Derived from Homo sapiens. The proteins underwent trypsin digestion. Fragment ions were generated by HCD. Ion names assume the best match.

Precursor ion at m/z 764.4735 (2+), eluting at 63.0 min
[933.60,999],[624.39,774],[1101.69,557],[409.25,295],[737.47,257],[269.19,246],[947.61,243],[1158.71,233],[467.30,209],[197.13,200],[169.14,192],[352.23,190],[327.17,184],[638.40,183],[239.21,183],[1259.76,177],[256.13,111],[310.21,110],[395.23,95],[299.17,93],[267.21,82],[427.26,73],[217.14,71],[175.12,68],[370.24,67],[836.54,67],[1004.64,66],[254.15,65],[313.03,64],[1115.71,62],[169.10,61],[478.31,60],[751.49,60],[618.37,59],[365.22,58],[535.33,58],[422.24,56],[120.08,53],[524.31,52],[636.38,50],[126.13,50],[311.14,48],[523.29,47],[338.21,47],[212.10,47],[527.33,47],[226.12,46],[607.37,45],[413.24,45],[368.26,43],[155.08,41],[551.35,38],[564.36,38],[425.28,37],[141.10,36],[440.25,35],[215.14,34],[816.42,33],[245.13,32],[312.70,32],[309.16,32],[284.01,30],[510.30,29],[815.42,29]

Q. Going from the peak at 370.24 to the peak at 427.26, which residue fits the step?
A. A gap of 57.02 fits glycine (G), residue mass 57.02.

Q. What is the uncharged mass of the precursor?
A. Result 1526.932 Da; calc: (m/z − 1.00728) × 2.

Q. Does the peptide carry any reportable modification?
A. Yes. On the peptide: acetylation on the N-terminus.

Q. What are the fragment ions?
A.
175.12,y1 +R
624.39,y6
737.47,y7 +L
836.54,y8 +V
933.60,y9 +P
467.30,y9 2+
1004.64,y10 +A
1101.69,y11 +P
551.35,y11 2+
1158.71,y12 +G
1259.76,y13 +T
269.19,b2 +[Acetyl]-II
370.24,b3 +T
427.26,b4 +G
524.31,b5 +P
607.37,y6-NH3
352.23,b3-H2O
409.25,b4-H2O
141.10,internal-PA-CO
155.08,internal-GP
169.10,internal-PA
169.14,internal-PV-CO
197.13,internal-PV
215.14,internal-IT
226.12,internal-GPA
256.13,internal-TGP
310.21,internal-PVL
327.17,internal-TGPA
365.22,internal-PAPV
478.31,internal-PAPVL

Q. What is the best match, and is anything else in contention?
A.
1. [Acetyl]-IITGPAPVLPPAALR (99%)

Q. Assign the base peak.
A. You are looking at y9 at m/z 933.60, which corresponds to the last 9 residues (PVLPPAALR), charge 1+.

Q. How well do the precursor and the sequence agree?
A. +9.2 ppm, based on a calculated m/z of 764.4665.

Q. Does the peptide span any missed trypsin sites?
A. Missed cleavages: none.

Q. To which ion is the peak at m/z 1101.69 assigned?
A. For m/z 1101.69, the assignment is y11: the last 11 residues (PAPVLPPAALR), charge 1+.